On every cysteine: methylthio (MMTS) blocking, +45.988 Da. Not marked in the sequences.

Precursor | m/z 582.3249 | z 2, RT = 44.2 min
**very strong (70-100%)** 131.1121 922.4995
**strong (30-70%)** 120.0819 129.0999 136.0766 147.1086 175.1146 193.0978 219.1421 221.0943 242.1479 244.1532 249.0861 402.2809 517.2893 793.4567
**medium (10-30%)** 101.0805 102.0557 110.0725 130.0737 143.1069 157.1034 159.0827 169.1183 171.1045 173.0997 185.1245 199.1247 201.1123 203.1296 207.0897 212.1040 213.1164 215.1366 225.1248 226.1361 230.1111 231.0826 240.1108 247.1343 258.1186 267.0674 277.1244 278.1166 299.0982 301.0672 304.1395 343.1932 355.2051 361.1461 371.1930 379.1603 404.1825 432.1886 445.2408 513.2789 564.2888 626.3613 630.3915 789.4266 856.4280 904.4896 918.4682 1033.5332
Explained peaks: 402.2809 (y3 +KVR); 630.3915 (y5 +LD); 793.4567 (y6 +Y); 922.4995 (y7 +E); 242.1479 (b2 +LQ); 371.1930 (b3 +E); 904.4896 (y7-H2O); 1033.5332 (y8-NH3); 225.1248 (b2-NH3); 343.1932 (a3); 102.0557 (immonium E); 136.0766 (immonium Y)
Suggested sequence: LQEYLDKVR - 0.98
Modifications: none
Chemical formula: C52H86N14O16
Theoretical neutral mass: 1162.6346 Da
Precursor error: +0.5 ppm
Explained intensity: 27%
From protein: Pyrophosphate--fructose 6-phosphate 1-phosphotransferase subunit alpha (PFP-ALPHA, P21342)
Protein positions: 569-577
Order taken from the database: L1-Q2, L5-D6, K7-R9

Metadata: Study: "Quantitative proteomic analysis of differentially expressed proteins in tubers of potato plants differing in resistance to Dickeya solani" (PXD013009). The sample was obtained from Solanum tuberosum. Recorded for this sample: material: tuber tissue. Digestion: trypsin. Run on Q Exactive.